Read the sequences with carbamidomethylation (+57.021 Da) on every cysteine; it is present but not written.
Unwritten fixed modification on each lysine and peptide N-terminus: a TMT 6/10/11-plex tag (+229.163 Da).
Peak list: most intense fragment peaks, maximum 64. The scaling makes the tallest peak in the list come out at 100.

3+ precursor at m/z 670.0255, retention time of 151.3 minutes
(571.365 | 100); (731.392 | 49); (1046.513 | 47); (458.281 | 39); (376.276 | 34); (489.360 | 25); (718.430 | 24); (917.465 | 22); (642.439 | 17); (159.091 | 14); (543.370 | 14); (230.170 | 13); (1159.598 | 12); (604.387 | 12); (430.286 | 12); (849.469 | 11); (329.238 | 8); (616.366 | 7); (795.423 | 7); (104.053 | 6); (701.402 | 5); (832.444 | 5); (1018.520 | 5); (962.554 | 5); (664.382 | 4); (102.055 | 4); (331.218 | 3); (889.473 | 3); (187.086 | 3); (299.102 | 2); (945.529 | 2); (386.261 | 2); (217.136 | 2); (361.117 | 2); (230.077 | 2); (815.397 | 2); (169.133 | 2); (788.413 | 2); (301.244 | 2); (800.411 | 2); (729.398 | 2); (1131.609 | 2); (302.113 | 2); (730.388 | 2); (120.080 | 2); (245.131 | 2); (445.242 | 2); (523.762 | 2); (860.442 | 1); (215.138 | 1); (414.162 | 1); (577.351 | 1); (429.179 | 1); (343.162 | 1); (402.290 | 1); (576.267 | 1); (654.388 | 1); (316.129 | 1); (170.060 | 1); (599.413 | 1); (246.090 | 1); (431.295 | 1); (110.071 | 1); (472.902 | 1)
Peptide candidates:
#1 TVWDWELMNDIK (confidence 0.99)
Modified residues: only the fixed ones; Calculated mass: 2007.0541 Da; Error: +0.3 ppm; Matched intensity: 60%; Bonds covered: 11 of 11; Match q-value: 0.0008; Protein's organism: Felis catus; Observed mass: 2007.055 Da; Order not fixed by the main ion series: none
Assigned peaks: 376.276 [y1], 489.360 [y2], 604.387 [y3], 718.430 [y4], 849.469 [y5], 962.554 [y6], 331.218 [b1], 430.286 [b2], 616.366 [b3], 731.392 [b4], 917.465 [b5], 1046.513 [b6], 1159.598 [b7], 701.402 [y4-NH3], 832.444 [y5-NH3], 945.529 [y6-NH3], 402.290 [a2], 889.473 [a5], 1018.520 [a6], 1131.609 [a7], 217.136 [LM-CO internal], 230.077 [ND internal], 245.131 [LM internal], 246.090 [MN internal], 302.113 [WD internal], 316.129 [WE internal], 343.162 [NDI internal], 361.117 [MND internal], 102.055 [imm. E], 104.053 [imm. M], 159.091 [imm. W], 230.170 [whole tag]

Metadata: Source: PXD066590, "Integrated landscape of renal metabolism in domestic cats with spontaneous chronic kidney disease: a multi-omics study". Species sampled: Felis catus. Sample details: material: kidney medulla. Peptides were produced with trypsin as the protease. Recorded on Orbitrap Fusion Lumos.